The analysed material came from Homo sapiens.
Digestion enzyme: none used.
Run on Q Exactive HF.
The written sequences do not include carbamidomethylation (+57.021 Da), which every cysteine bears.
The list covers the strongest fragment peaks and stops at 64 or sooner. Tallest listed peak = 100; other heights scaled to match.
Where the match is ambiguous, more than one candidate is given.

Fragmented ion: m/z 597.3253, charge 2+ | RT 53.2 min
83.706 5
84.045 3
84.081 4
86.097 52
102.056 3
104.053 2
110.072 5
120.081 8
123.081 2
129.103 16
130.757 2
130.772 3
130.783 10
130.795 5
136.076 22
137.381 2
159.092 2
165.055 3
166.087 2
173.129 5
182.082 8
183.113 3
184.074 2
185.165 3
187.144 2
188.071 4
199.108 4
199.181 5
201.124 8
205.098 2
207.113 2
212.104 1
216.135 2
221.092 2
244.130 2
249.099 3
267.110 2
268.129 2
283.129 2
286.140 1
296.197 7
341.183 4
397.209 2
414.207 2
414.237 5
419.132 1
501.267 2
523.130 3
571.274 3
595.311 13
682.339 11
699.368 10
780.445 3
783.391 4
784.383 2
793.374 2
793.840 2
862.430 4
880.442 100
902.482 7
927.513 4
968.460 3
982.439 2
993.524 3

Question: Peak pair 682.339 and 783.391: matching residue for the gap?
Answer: The residue matching the gap of 101.052 is threonine (T), residue mass 101.048.

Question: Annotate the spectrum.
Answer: 182.08 y1+ | 397.21 y3+ | 595.31 y5+ | 682.34 y6+ | 783.39 y7+ | 880.44 y8+ | 993.52 y9+ | 201.12 b2+ | 862.43 y8-H2O+ | 183.11 b2-H2O+ | 296.20 b3-H2O+ | 173.13 a2+ | 199.11 internal PT | 216.14 internal SK | 268.13 internal PTS-H2O | 286.14 internal PTS | 414.24 internal PTSK | 571.27 internal PTSPTS | 84.08 immonium K-NH3 | 86.10 immonium L/I | 136.08 immonium Y

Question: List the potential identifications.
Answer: LSIPTSPTSKY 99%

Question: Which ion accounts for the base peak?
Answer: m/z 880.442 = y8+; the last 8 residues (PTSPTSKY), charge 1+.

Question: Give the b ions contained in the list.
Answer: b2.

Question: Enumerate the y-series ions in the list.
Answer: y1, y3, y5, y6, y7, y8 and y9.